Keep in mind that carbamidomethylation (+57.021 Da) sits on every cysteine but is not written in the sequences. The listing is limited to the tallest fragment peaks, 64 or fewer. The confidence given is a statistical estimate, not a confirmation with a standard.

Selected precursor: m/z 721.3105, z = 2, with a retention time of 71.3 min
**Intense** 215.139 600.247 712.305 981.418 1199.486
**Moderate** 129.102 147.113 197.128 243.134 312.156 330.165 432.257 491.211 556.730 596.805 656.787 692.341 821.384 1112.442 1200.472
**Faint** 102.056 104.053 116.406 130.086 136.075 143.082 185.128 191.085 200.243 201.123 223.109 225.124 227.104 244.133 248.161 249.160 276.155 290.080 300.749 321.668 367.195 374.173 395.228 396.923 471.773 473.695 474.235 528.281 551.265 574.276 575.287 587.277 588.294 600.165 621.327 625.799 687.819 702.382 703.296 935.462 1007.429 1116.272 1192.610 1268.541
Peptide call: ELSMCEMEREK
Assignment confidence: almost certain
Also possible: n/a
Precursor mass error: +1.2 ppm
Explained intensity: 73%
Cleavages seen: 9 of 10
Protein: Uveal autoantigen with coiled-coil domains and ankyrin repeats (UACA, Q9BZF9)
Residues: 594-604
Matched peaks: 102.056 -> a1, 104.053 -> imm M, 129.102 -> y1-H2O, 130.086 -> y1-NH3, 147.113 -> y1, 201.123 -> internal LS, 215.139 -> a2, 225.124 -> b2-H2O, 243.134 -> b2, 276.155 -> y2, 290.080 -> internal CE, 312.156 -> b3-H2O, 330.165 -> b3, 432.257 -> y3, 491.211 -> y7++, 556.730 -> y8++, 600.247 -> y9++, 656.787 -> y10++, 692.341 -> y5, 712.305 -> precursor-H2O++, 821.384 -> y6, 981.418 -> y7, 1112.442 -> y8, 1199.486 -> y9

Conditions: Sample species: Homo sapiens. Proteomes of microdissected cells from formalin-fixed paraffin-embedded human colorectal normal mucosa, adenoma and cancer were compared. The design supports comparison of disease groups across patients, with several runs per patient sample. Conditions of this sample: material: colorectal tissue, microdissected cells (FFPE); clinical group: adenoma. The protease here was trypsin. The technique used to fragment the peptides was HCD.